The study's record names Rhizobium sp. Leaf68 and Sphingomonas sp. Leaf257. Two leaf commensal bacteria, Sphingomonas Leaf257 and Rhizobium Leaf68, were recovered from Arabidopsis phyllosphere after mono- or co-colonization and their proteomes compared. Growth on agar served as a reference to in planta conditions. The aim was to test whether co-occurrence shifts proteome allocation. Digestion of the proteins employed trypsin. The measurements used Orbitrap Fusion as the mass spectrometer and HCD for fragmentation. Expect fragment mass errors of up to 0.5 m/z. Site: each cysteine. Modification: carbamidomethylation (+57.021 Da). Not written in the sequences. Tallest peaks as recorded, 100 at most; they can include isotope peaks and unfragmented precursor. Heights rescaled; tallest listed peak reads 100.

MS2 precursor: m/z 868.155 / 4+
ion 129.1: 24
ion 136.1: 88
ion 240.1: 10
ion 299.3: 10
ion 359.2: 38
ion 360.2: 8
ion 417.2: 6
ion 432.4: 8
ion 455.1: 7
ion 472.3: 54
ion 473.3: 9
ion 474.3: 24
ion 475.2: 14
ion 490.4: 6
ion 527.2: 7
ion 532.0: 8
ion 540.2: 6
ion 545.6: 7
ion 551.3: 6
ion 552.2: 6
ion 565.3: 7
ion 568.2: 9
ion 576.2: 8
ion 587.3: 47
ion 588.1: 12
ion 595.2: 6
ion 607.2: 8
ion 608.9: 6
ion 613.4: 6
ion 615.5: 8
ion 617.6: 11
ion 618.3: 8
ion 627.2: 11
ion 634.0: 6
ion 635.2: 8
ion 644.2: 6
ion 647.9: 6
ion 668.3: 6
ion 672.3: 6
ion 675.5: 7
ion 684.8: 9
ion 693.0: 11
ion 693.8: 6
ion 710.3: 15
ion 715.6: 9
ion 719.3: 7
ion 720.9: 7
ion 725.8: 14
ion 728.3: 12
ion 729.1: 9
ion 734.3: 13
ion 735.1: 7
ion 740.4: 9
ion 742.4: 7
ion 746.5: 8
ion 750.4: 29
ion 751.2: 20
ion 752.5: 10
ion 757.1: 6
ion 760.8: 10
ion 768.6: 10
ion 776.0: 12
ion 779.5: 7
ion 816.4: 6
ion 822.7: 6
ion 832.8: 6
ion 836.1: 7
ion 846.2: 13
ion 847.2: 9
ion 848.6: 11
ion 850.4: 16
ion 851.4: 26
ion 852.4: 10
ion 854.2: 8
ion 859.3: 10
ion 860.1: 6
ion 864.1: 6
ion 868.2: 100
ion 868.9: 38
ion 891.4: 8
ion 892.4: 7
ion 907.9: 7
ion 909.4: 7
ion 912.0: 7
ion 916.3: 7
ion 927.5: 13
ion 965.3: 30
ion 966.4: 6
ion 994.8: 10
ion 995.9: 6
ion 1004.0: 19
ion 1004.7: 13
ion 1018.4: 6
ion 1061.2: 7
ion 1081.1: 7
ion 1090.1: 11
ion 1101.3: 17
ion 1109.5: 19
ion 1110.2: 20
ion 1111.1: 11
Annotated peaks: 136.1 = Imm-Y; 472.3 = y4+; 587.3 = y5+; 359.2 = y3+ or b3+; 965.3 = y8+; 750.4 = y6+; 851.4 = y7+; 1004.0 = y17++; 1109.5 = y19++; 588.1 = y5+ M+1; 1090.1 = b22++; 240.1 = b2-H2O+; 852.4 = y7+ M+1; 473.3 = y4+ M+1; 576.2 = b12++; 746.5 = b8+; 1061.2 = y18++; 1081.1 = b22-H2O++; 909.4 = b9+; 675.5 = b14++; 527.2 = b5-H2O+; 966.4 = y8+ M+1
Leading candidate: EKTDAGGSYQGGTPDGTRPGVFYYNTYDLPSR
Probability: 0.99
Modified residues: none | Elemental formula: C152H221N41O53 | Theoretical neutral mass: 3468.5858 Da | Measured neutral mass: 3468.591 Da